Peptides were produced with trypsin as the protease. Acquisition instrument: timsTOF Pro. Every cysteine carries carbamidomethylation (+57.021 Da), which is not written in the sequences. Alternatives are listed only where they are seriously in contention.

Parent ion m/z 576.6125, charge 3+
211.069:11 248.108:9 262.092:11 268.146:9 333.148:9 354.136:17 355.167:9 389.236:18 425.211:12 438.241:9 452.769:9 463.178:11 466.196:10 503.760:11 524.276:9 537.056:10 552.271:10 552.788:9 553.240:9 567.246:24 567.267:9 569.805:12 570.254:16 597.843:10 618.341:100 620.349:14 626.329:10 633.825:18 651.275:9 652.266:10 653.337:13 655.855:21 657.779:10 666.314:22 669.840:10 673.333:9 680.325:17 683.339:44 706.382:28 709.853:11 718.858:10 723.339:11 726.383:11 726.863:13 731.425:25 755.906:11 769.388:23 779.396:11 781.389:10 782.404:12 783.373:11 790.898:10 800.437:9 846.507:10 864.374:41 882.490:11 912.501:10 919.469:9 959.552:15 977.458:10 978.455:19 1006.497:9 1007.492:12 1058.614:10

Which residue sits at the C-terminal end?
A = alanine.

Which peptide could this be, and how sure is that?
FENAFLSHVISQHQA (99%)

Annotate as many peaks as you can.
* 683.339 = y_6
* 666.314 = y_6-NH3
* 633.825 = y_11++
* 570.254 = y_5
* 782.404 = y_7
* 1007.492 = y_9 13C
* 503.760 = y_9++
* 726.383 = y_13++
* 466.196 = y_4-NH3
* 790.898 = y_14++
* 1006.497 = y_9
* 355.167 = y_3
* 919.469 = y_8
* 553.240 = y_5-NH3

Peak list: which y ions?
y3, y5, y6, y7, y8, y9, y11, y13 and y14.

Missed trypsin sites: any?
No missed cleavages.

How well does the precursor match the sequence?
With a calculated m/z of 576.6215, the error comes to -15.6 ppm.